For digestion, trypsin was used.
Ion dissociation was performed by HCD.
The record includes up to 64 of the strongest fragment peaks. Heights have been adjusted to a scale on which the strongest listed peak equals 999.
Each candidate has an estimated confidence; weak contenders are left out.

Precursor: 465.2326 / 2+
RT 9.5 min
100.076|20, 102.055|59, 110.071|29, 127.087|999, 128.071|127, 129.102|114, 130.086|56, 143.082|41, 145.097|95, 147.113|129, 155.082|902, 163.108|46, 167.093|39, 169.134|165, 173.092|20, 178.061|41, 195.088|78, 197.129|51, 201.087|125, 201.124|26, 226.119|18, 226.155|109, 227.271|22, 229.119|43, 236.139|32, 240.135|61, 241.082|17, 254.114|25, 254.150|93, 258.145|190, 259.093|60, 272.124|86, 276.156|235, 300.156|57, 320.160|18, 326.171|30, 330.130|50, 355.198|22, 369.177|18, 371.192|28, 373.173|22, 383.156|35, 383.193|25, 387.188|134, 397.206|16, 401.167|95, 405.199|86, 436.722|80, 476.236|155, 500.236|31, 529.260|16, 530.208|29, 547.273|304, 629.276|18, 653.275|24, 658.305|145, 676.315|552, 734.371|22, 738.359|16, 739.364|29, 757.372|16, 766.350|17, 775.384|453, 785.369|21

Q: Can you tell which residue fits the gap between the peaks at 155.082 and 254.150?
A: It works out to 99.068, which fits valine (V) (residue mass 99.068).

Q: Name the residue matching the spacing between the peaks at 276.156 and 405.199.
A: Delta = 129.043; match: glutamate (E) (residue mass 129.043).

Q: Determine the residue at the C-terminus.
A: Lysine, written K.

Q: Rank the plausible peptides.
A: {"GPVEAAEEK": "very high, 99%"}

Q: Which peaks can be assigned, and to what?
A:
- immonium E, 102.06
- a2, 127.09
- y1-H2O, 129.10
- y1-NH3, 130.09
- int. AA, 143.08
- y1, 147.11
- b2, 155.08
- int. PV-CO, 169.13
- int. EA-CO, 173.09
- int. PV, 197.13
- int. EA, 201.09
- int. VE-CO, 201.12
- a3, 226.16
- int. VE, 229.12
- b3-H2O, 236.14
- int. EE-H2O, 241.08
- int. EAA-H2O, 254.11
- b3, 254.15
- y2-H2O, 258.15
- int. EE, 259.09
- int. EAA, 272.12
- y2, 276.16
- int. VEA, 300.16
- int. PVE, 326.17
- int. AEE, 330.13
- a4, 355.20
- int. VEAA, 371.19
- b4, 383.19
- y3-H2O, 387.19
- int. PVEA, 397.21
- int. EAAE, 401.17
- y3, 405.20
- y8 2+, 436.72
- y4, 476.24
- y5-H2O, 529.26
- y5, 547.27
- y6-H2O, 658.31
- y6, 676.32
- y7-H2O, 757.37
- y7, 775.38

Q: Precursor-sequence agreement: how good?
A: The theoretical value, m/z 465.2324, yields a relative error of +0.5 ppm.

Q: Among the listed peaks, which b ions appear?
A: b2, b3 and b4.

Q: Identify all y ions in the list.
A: y1, y2, y3, y4, y5, y6, y7 and y8.

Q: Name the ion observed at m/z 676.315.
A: The peak at m/z 676.315 is y6: the last 6 residues (EAAEEK), charge 1+.